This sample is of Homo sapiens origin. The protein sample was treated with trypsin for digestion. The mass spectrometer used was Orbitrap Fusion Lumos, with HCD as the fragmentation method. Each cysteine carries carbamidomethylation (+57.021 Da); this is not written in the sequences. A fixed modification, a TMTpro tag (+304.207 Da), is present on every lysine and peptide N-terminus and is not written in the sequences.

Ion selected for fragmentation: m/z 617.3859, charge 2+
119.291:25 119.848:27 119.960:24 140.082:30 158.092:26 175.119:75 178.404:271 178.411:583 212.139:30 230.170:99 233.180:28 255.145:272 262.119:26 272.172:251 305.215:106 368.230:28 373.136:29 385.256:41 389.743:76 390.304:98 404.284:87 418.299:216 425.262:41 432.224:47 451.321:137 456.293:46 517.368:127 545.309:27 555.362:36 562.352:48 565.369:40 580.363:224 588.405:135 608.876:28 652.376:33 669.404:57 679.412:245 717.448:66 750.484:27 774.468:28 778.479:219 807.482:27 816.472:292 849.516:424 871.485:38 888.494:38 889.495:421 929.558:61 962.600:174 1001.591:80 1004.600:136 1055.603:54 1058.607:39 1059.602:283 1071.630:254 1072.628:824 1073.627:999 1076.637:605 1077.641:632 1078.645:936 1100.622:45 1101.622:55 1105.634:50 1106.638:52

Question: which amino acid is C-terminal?
Arginine (R).

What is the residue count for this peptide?
It has 8 residues.

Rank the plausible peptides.
IFNVAIPR
Assignment confidence: very strong, 99%

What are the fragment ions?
[(849.516, "b5"), (816.472, "y7"), (255.145, "y2-NH3"), (272.172, "y2"), (679.412, "b3"), (778.479, "b4"), (418.299, "b1"), (962.600, "b6"), (305.215, "tag ion"), (390.304, "a1"), (175.119, "y1"), (669.404, "y6"), (432.224, "internal FNVA"), (456.293, "y4"), (385.256, "y3"), (565.369, "b2"), (555.362, "y5"), (652.376, "y6-NH3"), (608.876, "prec-NH3^2"), (368.230, "y3-NH3"), (750.484, "a4"), (158.092, "y1-NH3")]

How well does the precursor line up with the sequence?
Compared with the calculated m/z (617.3856), the error amounts to +0.5 ppm.

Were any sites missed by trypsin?
Zero.

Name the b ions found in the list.
b1, b2, b3, b4, b5 and b6.